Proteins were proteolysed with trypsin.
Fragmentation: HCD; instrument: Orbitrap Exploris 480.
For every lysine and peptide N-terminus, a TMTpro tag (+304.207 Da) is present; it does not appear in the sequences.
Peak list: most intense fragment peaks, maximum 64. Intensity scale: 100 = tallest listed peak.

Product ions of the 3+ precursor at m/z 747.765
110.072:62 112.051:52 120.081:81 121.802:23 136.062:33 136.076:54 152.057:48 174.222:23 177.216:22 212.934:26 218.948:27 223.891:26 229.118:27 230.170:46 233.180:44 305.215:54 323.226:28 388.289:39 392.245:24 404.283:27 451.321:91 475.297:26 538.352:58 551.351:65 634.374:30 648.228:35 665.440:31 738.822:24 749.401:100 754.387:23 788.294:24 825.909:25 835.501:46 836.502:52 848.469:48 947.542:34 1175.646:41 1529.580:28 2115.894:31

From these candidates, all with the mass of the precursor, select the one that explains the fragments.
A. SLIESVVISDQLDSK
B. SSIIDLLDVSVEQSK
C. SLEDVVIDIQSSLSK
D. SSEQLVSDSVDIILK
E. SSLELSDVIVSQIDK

It's C: SLEDVVIDIQSSLSK. Compare the matched b and y ions: 3 for A, 3 for B, 8 for C, 2 for D and 2 for E.

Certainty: 99%
Fragment annotation: tag ion 305.215 | b1 392.245 | y1 451.321 | y2 538.352 | b3 634.374 | b4 749.401 | b5 848.469 | b6 947.542 | b8 1175.646